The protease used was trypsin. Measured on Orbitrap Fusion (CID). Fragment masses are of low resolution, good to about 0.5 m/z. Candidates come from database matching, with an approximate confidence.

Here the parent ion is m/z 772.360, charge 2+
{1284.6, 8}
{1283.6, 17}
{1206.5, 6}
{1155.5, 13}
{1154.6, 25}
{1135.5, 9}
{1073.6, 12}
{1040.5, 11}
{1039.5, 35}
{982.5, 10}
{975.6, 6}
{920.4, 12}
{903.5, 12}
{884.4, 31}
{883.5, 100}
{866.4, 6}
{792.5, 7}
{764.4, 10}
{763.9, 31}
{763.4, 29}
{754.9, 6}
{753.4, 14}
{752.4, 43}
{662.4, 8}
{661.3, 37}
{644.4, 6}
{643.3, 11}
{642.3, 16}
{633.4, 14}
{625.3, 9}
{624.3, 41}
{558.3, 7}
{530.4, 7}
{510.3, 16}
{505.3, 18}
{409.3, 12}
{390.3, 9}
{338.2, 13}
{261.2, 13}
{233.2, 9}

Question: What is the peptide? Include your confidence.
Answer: FLEDGVMQNTAYR
Chance of being right: 0.99

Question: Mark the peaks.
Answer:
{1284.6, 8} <y11 M+1>
{1283.6, 17} <y11>
{1206.5, 6} <b11>
{1155.5, 13} <y10 M+1>
{1154.6, 25} <y10>
{1135.5, 9} <b10>
{1073.6, 12} <?>
{1040.5, 11} <y9 M+1>
{1039.5, 35} <y9>
{982.5, 10} <y8>
{975.6, 6} <?>
{920.4, 12} <b8>
{903.5, 12} <?>
{884.4, 31} <y7 M+1>
{883.5, 100} <y7>
{866.4, 6} <y7-17>
{792.5, 7} <b7>
{764.4, 10} <?>
{763.9, 31} <?>
{763.4, 29} <prec-18^2+>
{754.9, 6} <?>
{753.4, 14} <y6 M+1>
{752.4, 43} <y6>
{662.4, 8} <b6 M+1>
{661.3, 37} <b6>
{644.4, 6} <?>
{643.3, 11} <?>
{642.3, 16} <y11^2+>
{633.4, 14} <a6 or y11-18^2+>
{625.3, 9} <y5 M+1>
{624.3, 41} <y5>
{558.3, 7} <?>
{530.4, 7} <?>
{510.3, 16} <y4>
{505.3, 18} <b4>
{409.3, 12} <y3>
{390.3, 9} <b3>
{338.2, 13} <y2>
{261.2, 13} <b2>
{233.2, 9} <a2>

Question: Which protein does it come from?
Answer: J domain-containing protein (AB1Y20_017346, A0AB34JP33), residues 220 to 232.

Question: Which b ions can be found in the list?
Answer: b2, b3, b4, b6, b7, b8, b10 and b11.